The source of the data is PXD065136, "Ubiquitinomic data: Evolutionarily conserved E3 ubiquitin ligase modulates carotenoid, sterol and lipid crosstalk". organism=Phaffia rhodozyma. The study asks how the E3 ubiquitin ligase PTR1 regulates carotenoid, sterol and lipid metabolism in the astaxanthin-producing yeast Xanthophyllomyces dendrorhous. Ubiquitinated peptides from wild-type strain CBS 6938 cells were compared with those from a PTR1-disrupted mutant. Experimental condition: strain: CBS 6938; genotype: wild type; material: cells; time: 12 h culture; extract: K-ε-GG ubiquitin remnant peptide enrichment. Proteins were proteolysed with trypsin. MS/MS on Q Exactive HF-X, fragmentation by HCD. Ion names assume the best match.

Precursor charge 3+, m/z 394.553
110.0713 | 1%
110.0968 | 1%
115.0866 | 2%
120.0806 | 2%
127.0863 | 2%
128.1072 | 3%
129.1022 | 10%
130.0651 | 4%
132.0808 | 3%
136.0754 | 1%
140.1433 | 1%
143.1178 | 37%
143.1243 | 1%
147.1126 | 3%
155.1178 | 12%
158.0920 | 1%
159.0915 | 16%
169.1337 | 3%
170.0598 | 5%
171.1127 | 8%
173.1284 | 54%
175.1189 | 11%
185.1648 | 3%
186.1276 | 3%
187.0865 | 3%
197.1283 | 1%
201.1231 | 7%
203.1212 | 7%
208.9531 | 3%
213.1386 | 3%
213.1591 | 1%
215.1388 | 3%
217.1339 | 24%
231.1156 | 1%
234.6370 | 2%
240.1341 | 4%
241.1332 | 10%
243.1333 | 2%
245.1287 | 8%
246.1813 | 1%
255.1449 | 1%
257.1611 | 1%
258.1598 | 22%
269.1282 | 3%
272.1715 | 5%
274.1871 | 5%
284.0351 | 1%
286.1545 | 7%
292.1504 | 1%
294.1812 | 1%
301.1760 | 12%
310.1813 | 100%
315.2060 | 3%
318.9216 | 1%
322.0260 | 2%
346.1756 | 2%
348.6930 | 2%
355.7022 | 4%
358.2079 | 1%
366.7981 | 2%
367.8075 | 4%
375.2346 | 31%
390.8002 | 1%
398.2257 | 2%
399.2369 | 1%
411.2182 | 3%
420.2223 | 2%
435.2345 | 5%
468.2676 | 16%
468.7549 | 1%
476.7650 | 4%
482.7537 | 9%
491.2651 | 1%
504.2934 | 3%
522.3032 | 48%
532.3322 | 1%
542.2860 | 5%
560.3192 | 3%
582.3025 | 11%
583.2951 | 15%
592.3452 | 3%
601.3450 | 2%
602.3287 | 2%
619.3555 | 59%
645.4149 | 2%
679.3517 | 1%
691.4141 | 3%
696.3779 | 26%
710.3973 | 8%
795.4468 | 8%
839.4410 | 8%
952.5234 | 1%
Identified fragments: a2 at 173.13, y6 at 696.38, imm. W at 159.09, y4 at 468.27, y5 at 583.30, y1 at 175.12, y8-17(2+) at 482.75, y7 at 795.45, b2 at 201.12, y2 at 274.19, y6(2+) at 348.69, y7(2+) at 398.23, y4(2+) at 234.64, y2-17 at 257.16, imm. H at 110.07, y8(2+) at 491.27, int. WVL at 399.24, y5(2+) at 292.15, y6-17 at 679.35, y1-17 at 158.09
Putative IDs: {"TVWVLDGHVR": 0.99}
Modified residues: none
Formula: C54H84N16O14
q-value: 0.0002
Protein: U4/U6 small nuclear ribonucleoprotein Prp4 (Contains WD40 repeats) (A0A0F7SVI7)
Protein positions: 357-366
Neutral mass: 1180.637 Da